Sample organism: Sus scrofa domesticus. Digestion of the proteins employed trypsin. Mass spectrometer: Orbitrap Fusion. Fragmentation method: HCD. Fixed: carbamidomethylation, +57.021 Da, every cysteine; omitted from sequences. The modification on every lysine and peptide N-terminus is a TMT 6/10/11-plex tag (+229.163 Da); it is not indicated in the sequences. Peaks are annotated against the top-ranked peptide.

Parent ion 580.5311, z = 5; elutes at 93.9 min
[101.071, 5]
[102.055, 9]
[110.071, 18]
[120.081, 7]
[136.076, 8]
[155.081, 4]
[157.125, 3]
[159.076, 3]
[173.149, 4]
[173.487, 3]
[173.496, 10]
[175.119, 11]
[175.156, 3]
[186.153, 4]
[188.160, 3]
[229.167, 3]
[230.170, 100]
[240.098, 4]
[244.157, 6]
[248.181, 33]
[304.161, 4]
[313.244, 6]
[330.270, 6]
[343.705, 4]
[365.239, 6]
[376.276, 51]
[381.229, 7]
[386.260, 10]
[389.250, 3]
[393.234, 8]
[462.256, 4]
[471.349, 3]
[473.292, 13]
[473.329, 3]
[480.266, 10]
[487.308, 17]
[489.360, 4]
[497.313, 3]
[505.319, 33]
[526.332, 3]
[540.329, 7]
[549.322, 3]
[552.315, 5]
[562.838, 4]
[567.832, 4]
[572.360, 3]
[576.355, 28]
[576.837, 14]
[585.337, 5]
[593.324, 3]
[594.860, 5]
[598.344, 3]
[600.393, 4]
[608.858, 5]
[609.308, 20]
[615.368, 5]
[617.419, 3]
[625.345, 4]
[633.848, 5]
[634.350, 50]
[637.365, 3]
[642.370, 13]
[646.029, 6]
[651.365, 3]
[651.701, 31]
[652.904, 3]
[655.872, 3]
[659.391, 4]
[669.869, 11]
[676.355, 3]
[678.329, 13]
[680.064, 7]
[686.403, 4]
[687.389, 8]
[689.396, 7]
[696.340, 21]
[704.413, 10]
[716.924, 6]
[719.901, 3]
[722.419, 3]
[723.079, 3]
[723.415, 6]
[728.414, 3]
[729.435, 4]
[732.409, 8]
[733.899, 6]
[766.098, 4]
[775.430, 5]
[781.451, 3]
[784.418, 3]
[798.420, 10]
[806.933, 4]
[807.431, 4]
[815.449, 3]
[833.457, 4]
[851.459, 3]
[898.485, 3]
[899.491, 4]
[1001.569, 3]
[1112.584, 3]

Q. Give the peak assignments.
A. 376.276 y1 +K, 505.319 y2 +E, 576.355 y3 +A, 704.413 y4 +Q, 833.457 y5 +E, 716.924 y8^2 +EKL, 393.234 b1 +Y, 480.266 b2 +S, 609.308 b3 +E, 696.340 b4 +S, 576.837 b6^2 +VK, 634.350 b7^2 +D, 669.869 b8^2 +A, 733.899 b9^2 +Q, 798.420 b10^2 +E, 651.701 b11^3 +K, 689.396 b12^3 +L, 732.409 b13^3 +E, 487.308 y2-H2O, 244.157 y2-H2O^2, 686.403 y4-H2O, 687.389 y4-NH3, 343.705 y4-H2O^2, 815.449 y5-H2O, 462.256 b2-H2O, 678.329 b4-H2O, 567.832 b6-H2O^2, 625.345 b7-H2O^2, 365.239 a1, 471.349 int. KL, 473.292 int. KD, 572.360 int. VKD, 600.393 int. EKL, 615.368 int. QEK, 659.391 int. SVKD, 729.435 int. EKLE, 101.071 Q immonium, 102.055 E immonium, 136.076 Y immonium, 230.170 tag ion

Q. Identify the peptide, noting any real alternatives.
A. YSESVKDAQEKLEQAEK
Probability: 99%